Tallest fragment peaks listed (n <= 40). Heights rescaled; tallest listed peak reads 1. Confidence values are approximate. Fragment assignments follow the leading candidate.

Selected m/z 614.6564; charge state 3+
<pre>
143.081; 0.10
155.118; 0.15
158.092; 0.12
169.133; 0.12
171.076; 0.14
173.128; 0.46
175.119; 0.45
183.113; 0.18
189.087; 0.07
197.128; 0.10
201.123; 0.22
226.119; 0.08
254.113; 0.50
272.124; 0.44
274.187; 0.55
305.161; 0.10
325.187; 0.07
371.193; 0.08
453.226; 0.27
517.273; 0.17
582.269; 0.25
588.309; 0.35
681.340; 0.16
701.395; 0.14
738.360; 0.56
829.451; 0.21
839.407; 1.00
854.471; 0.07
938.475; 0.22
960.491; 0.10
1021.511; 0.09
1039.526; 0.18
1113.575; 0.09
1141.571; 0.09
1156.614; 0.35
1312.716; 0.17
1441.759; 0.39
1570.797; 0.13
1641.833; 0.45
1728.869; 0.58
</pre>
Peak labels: 175.119 -> y1, 274.187 -> y2, 517.273 -> y4, 588.309 -> y5, 701.395 -> y6, 829.451 -> y8, 960.491 -> y9, 1156.614 -> y11, 1312.716 -> y12, 1441.759 -> y13, 1570.797 -> y14, 1641.833 -> y15, 1728.869 -> y16, 201.123 -> b2, 1141.571 -> b11, 158.092 -> y1-NH3, 183.113 -> b2-H2O, 173.128 -> a2, 1113.575 -> a11, 169.133 -> int(PV-CO), 197.128 -> int(PV)
Likeliest peptide: LSAEERPVMGALANEVR (firm, 99%)
Calculated monoisotopic mass: 1840.9465 Da | Precursor error: +0.5 ppm | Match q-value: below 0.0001 | Protein: Phenylalanine--tRNA ligase alpha subunit (pheS, A0A0B6ANQ7) | Organism: Priestia megaterium
Likely interfering peptide: STTVTGVEMFR [z=2] - 189.087 -> b2, 453.226 -> y3, 582.269 -> y4, 681.340 -> y5, 738.360 -> y6, 839.407 -> y7, 938.475 -> y8, 1039.526 -> y9

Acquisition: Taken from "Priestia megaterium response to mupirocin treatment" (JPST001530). Taxonomy: Priestia megaterium NBRC 15308 = ATCC 14581. Recorded for this sample: strain: NBRC 15308 (ATCC 14581). Proteins were digested with trypsin. Mass spectrometer used: Q Exactive.